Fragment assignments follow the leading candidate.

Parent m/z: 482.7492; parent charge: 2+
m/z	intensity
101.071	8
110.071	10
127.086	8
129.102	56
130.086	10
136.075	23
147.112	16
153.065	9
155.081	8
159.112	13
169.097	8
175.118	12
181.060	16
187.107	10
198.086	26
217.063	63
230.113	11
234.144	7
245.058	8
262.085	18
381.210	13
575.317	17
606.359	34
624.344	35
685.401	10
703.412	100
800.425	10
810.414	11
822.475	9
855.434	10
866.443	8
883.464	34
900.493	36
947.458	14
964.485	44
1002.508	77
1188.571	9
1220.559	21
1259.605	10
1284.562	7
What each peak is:
129.102,y1-H2O
130.086,y1-NH3
147.112,y1
198.086,b2-CH4SO
234.144,y2
245.058,b2-NH3
262.085,b2
381.210,y3
606.359,y5
685.401,y6-H2O
703.412,y6
800.425,y7-NH3
964.485,p
Peptide: M[Oxidation]NPPKFSK
Match confidence: very strong, 99%
Elemental formula: C43H69N11O12S
Theoretical neutral mass: 963.4848 Da
Mass error: -1.0 ppm
Precursor neutral mass: 963.484 Da
Order taken from the database: M1-N2, P4-K5

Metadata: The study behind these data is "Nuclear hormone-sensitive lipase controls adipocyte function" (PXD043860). The origin of the sample is Homo sapiens. Proteins were proteolysed with trypsin. The data come from Q Exactive. The software merged each recognised isotope cluster into one peak at charge 1.